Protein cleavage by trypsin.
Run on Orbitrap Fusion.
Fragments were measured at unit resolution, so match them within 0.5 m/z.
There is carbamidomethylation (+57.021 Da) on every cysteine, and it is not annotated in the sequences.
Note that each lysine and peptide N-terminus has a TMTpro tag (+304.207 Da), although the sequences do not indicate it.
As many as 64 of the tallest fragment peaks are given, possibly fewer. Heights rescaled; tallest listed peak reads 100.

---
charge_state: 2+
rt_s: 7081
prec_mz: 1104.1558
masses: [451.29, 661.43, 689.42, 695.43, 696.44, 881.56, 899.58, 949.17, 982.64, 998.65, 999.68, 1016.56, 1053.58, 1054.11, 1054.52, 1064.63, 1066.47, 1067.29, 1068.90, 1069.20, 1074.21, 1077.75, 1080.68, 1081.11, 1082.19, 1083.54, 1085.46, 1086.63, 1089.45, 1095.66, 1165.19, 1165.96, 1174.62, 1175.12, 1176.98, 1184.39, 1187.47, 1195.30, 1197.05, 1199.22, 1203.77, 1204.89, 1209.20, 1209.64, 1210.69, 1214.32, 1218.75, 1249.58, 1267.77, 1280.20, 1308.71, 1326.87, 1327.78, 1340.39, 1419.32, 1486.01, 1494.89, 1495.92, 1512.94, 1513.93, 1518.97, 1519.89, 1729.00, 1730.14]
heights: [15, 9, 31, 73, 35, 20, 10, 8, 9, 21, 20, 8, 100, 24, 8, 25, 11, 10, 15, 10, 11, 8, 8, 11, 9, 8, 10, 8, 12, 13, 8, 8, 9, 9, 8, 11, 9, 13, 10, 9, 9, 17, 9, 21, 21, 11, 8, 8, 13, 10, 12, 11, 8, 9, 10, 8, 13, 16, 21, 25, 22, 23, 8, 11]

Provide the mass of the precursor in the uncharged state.
2206.297 Da, calculated as (m/z − 1.00728) × 2.

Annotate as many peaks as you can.
m/z 451.29: y1 or a2
m/z 661.43: a4
m/z 689.42: b4
m/z 695.43: y3
m/z 696.44: y3+i
m/z 881.56: y4 or b6-H2O
m/z 899.58: b6
m/z 982.64: y5
m/z 998.65: b7
m/z 1209.64: y7
m/z 1308.71: y8 or b10-H2O
m/z 1326.87: b10
m/z 1327.78: b10+i
m/z 1494.89: b11-H2O
m/z 1495.92: b11-NH3
m/z 1512.94: b11
m/z 1513.93: b11+i
m/z 1518.97: y10
m/z 1519.89: y10+i

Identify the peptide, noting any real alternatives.
SSPLPLVLNTWPFK
Reliability: secure, 98%

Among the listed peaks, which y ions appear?
y3, y5, y7 and y10.

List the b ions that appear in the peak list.
b4, b6, b7, b10 and b11.